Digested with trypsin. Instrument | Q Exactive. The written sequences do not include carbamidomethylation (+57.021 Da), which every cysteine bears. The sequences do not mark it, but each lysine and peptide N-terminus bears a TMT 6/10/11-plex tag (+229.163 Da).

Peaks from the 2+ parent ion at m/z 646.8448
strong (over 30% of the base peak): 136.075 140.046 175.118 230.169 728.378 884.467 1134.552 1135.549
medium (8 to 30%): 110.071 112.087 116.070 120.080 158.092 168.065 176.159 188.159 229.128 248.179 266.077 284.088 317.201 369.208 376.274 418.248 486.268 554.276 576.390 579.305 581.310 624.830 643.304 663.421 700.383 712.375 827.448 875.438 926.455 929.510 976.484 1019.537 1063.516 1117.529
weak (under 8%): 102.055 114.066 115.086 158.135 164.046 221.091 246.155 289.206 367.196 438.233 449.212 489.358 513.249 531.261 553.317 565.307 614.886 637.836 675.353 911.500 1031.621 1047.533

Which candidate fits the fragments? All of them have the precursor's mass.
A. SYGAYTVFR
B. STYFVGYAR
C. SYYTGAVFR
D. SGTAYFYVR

Choice B (STYFVGYAR).

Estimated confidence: confident, 99%
Labelled peaks:
- 230.169: tag ion
- 175.118: y1
- 136.075: Y immonium
- 728.378: b4
- 884.467: b6
- 581.310: b3
- 827.448: b5
- 120.080: F immonium
- 158.092: y1-NH3
- 317.201: b1
- 229.128: y2-NH3
- 976.484: y8
- 112.087: R-NH3 immonium
- 418.248: b2
- 875.438: y7
- 700.383: a4
- 1019.537: a7
- 712.375: y6
- 1047.533: b7
- 289.206: a1
- 553.317: a3
- 246.155: y2
- 637.836: prec-H2O++
- 565.307: y5
- 449.212: y4-NH3